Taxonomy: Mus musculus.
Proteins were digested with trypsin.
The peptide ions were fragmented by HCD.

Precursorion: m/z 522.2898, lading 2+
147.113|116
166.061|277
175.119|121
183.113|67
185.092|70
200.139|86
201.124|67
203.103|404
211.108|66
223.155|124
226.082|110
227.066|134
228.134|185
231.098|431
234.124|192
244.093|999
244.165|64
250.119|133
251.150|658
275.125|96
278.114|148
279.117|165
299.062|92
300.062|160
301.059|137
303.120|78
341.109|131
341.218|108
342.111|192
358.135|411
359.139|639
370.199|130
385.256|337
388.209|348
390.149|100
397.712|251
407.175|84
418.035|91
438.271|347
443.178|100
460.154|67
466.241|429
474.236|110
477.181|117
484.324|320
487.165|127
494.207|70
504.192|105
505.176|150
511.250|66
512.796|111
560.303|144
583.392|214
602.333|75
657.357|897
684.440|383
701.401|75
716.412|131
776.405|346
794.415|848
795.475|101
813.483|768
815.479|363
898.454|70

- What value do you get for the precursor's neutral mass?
  First m/z − 1.00728, then × 2: 1042.565 Da.

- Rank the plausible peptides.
  TEETVVPLR
Confidence: 99%

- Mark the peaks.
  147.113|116 [none]
166.061|277 [none]
175.119|121 [y1+]
183.113|67 [none]
185.092|70 [none]
200.139|86 [none]
201.124|67 [none]
203.103|404 [a2+]
211.108|66 [none]
223.155|124 [none]
226.082|110 [none]
227.066|134 [none]
228.134|185 [none]
231.098|431 [b2+]
234.124|192 [none]
244.093|999 [none]
244.165|64 [none]
250.119|133 [none]
251.150|658 [none]
275.125|96 [none]
278.114|148 [none]
279.117|165 [none]
299.062|92 [none]
300.062|160 [none]
301.059|137 [none]
303.120|78 [none]
341.109|131 [none]
341.218|108 [none]
342.111|192 [none]
358.135|411 [none]
359.139|639 [none]
370.199|130 [none]
385.256|337 [y3+]
388.209|348 [none]
390.149|100 [none]
397.712|251 [none]
407.175|84 [none]
418.035|91 [none]
438.271|347 [none]
443.178|100 [b4-H2O+]
460.154|67 [none]
466.241|429 [none]
474.236|110 [none]
477.181|117 [none]
484.324|320 [y4+]
487.165|127 [none]
494.207|70 [none]
504.192|105 [none]
505.176|150 [none]
511.250|66 [none]
512.796|111 [none]
560.303|144 [none]
583.392|214 [y5+]
602.333|75 [none]
657.357|897 [none]
684.440|383 [y6+]
701.401|75 [none]
716.412|131 [none]
776.405|346 [none]
794.415|848 [none]
795.475|101 [y7-H2O+]
813.483|768 [y7+]
815.479|363 [none]
898.454|70 [none]